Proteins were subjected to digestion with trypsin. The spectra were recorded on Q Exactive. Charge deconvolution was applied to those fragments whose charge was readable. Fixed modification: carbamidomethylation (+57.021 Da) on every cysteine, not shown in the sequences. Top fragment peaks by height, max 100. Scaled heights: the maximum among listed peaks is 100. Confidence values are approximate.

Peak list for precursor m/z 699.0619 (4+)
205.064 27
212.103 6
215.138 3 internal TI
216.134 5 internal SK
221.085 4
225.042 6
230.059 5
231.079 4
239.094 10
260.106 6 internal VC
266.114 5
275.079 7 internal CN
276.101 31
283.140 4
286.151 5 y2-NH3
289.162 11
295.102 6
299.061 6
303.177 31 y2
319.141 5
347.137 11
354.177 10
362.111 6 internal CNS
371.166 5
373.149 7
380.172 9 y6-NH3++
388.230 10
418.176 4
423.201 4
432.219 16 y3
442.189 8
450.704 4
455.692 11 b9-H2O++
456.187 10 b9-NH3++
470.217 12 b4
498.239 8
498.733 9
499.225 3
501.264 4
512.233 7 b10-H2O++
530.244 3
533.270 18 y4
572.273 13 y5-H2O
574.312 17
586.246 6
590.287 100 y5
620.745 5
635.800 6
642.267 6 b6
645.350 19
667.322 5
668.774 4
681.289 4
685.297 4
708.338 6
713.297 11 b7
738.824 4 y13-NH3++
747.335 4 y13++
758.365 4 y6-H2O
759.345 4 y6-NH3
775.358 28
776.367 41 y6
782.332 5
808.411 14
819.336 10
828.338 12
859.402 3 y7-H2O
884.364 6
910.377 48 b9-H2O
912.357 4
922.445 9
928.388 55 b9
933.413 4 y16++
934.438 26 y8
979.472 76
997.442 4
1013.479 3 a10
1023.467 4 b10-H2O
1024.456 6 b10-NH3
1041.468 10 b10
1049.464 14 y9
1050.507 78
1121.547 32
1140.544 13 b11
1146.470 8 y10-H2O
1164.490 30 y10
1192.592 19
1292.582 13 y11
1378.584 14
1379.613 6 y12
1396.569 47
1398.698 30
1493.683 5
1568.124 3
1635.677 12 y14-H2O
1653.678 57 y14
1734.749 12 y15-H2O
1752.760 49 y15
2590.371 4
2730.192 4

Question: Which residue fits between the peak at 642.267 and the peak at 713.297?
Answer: Measured gap 71.030 versus residue mass 71.037: a match to alanine (A).

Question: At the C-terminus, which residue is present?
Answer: That is arginine (R).

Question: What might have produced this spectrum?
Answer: FNAHGDANTIVCNSKDDGTWGTEQR, probability 99%

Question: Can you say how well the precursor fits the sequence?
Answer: Error -0.8 ppm vs. calculated m/z 699.0625.

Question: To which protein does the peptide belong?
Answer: Galectin-1 (Lgals1, P11762), residues 50 to 74.

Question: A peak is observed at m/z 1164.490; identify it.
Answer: What appears at m/z 1164.490 is y10, namely the last 10 residues (DDGTWGTEQR), charge 1+.

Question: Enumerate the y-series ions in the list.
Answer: y2, y3, y4, y5, y6, y8, y9, y10, y11, y12, y13, y14, y15 and y16.